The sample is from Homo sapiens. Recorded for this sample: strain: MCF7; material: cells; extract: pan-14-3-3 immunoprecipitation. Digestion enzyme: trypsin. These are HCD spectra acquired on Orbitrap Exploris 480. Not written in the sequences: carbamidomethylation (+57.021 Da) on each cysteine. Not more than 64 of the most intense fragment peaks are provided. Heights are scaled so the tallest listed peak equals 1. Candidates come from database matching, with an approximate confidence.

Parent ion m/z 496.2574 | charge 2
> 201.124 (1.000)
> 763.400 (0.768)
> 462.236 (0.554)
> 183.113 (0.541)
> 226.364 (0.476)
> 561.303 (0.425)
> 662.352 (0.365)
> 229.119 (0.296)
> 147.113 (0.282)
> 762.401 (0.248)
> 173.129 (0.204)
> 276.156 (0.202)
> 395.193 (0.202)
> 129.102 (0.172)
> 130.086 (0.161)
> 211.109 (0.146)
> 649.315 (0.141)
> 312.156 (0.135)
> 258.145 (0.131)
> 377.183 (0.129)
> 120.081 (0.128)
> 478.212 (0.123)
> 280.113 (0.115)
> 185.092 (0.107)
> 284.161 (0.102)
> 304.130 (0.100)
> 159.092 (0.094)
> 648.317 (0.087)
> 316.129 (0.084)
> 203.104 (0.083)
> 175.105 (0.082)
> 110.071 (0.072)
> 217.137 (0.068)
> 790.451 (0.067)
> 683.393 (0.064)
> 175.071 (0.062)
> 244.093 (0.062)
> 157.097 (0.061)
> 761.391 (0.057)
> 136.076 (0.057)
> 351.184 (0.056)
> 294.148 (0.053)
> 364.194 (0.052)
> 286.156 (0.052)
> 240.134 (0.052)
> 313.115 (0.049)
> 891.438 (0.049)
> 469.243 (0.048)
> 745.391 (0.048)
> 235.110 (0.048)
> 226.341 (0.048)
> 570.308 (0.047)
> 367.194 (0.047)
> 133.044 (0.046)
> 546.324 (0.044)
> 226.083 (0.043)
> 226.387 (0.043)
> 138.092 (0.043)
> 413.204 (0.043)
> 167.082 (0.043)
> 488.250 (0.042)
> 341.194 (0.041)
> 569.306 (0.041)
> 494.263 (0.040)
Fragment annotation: 147.113 y1 +K; 276.156 y2 +E; 462.236 y3 +W; 561.303 y4 +V; 662.352 y5 +T; 763.400 y6 +T; 229.119 b2 +EV; 129.102 y1-H2O; 130.086 y1-NH3; 258.145 y2-H2O; 745.391 y6-H2O; 211.109 b2-H2O; 312.156 b3-H2O; 413.204 b4-H2O; 201.124 a2; 185.092 internal TT-H2O; 203.104 internal TT; 286.156 internal VW; 316.129 internal WE; 488.250 internal TTVW; 159.092 imm W
Putative IDs:
1) EVTTVWEK: 99%
Monoisotopic mass: 990.5022 Da | Precursor error: -2.0 ppm | Explained intensity: 55% | Cleavages seen: 6 of 7 | Protein's organism: Homo sapiens | Precursor neutral mass: 990.500 Da